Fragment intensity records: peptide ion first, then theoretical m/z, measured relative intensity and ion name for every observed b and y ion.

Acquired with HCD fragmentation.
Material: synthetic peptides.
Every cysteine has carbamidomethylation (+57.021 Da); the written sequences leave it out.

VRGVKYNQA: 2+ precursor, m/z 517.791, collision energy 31
218.114 50 <y_2>, 256.177 18 <b_2>, 313.198 8 <b_3>, 332.156 26 <y_3>, 352.216 17 <b_6^2>
409.238 66 <b_7^2>, 412.267 100 <b_4>, 468.257 8 <y_8^2>, 473.267 77 <b_8^2>, 495.220 5 <y_4>
540.362 87 <b_5>, 623.315 9 <y_5>, 703.425 64 <b_6>, 779.405 15 <y_7>, 817.468 90 <b_7>

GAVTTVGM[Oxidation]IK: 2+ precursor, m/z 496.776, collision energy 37
129.066 30 <b_2>, 147.113 26 <y_1>, 228.134 43 <b_3>, 260.197 34 <y_2>, 329.182 18 <b_4>
407.232 16 <y_3>, 464.254 100 <y_4>, 563.322 75 <y_5>, 664.370 71 <y_6>, 765.417 81 <y_7>
864.486 5 <y_8>

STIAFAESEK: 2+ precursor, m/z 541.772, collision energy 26
147.113 2 <y_1>, 189.087 24 <b_2>, 276.155 1 <y_2>, 302.171 13 <b_3>, 355.671 2 <y_6^2>
363.187 6 <y_3>, 373.208 12 <b_4>, 447.732 12 <y_8^2>, 492.230 5 <y_4>, 520.277 1 <b_5>
563.267 23 <y_5>, 710.336 67 <y_6>, 781.373 100 <y_7>, 894.457 49 <y_8>

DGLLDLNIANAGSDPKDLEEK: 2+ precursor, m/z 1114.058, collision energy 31
147.113 4 <y_1>, 173.056 2 <b_2>, 276.155 7 <y_2>, 286.140 36 <b_3>, 399.224 11 <b_4>
405.198 5 <y_3>, 514.251 21 <b_5>, 518.282 10 <y_4>, 627.335 9 <b_6>, 633.309 9 <y_5>
687.331 1 <y_13^2>, 741.378 13 <b_7>, 761.404 2 <y_6>, 800.894 2 <y_15^2>, 854.462 14 <b_8>
857.436 4 <y_16^2>, 858.457 100 <y_7>, 914.950 2 <y_17^2>, 925.499 3 <b_9>, 973.484 5 <y_8>
1039.542 1 <b_10>, 1056.545 1 <y_20^2>, 1060.516 6 <y_9>, 1110.579 5 <b_11>, 1117.537 16 <y_10>
1188.574 10 <y_11>, 1302.617 14 <y_12>, 1369.659 2 <b_14>, 1373.654 29 <y_13>, 1486.738 8 <y_14>
1600.781 8 <y_15>, 1713.865 2 <y_16>, 1828.892 3 <y_17>

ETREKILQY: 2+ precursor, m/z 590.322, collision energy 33
182.081 39 <y_1>, 231.098 12 <b_2>, 310.140 36 <y_2>, 322.672 1 <b_5^2>, 379.214 22 <b_6^2>
387.199 14 <b_3>, 397.226 1 <y_6^2>, 423.224 9 <y_3>, 435.756 28 <b_7^2>, 499.785 29 <b_8^2>
516.241 16 <b_4>, 525.801 21 <y_8^2>, 644.336 76 <b_5>, 664.403 1 <y_5>, 757.420 100 <b_6>
870.504 93 <b_7>, 949.547 2 <y_7>, 998.563 12 <b_8>

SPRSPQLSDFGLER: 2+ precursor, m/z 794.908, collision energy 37
175.119 72 <y_1>, 185.092 11 <b_2>, 304.162 5 <y_2>, 341.193 23 <b_3>, 428.225 14 <b_4>
474.267 9 <y_4>, 484.743 4 <b_9^2>, 581.299 4 <y_10^2>, 621.336 100 <y_5>, 653.337 8 <b_6>
702.865 7 <y_12^2>, 736.362 4 <y_6>, 751.392 7 <y_13^2>, 766.421 6 <b_7>, 823.394 18 <y_7>
936.479 15 <y_8>, 968.480 62 <b_9>, 1064.537 4 <y_9>, 1161.590 43 <y_10>, 1172.569 17 <b_11>
1248.622 24 <y_11>, 1285.654 6 <b_12>, 1414.696 10 <b_13>